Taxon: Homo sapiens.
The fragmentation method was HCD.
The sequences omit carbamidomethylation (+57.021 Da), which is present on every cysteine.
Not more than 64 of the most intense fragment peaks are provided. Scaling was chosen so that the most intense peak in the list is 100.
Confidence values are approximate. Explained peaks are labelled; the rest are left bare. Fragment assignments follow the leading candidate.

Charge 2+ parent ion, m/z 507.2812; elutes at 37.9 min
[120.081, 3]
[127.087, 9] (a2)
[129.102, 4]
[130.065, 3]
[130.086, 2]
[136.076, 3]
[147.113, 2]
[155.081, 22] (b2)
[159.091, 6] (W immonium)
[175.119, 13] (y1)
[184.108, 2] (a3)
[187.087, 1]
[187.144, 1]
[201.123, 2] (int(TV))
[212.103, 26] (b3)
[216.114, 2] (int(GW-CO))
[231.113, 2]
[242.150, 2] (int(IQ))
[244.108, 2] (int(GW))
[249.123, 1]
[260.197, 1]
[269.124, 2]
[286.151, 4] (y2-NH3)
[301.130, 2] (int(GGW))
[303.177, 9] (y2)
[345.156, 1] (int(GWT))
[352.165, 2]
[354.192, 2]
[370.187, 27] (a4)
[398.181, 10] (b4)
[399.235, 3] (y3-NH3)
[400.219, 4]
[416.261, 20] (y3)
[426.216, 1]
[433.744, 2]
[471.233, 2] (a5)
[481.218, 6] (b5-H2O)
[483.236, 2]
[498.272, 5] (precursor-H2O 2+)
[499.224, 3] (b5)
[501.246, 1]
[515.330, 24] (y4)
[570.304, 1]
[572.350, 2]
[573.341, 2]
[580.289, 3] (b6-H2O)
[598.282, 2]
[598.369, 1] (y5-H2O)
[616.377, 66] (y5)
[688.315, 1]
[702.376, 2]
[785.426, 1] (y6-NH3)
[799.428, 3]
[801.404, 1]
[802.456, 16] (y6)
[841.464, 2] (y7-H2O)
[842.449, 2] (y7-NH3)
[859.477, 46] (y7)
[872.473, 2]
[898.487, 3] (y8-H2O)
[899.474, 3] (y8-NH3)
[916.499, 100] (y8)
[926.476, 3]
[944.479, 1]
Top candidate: PGGWTVIQR
Posterior probability: 99%
Alternatives: n/a
Modified residues: none; Calculated mass: 1012.5454 Da; Intensity explained: 88%; Backbone bonds with an ion: 8 of 8; Source protein: Angiopoietin-related protein 2 (ANGPTL2, Q9UKU9); Organism: Homo sapiens; Neutral mass: 1012.548 Da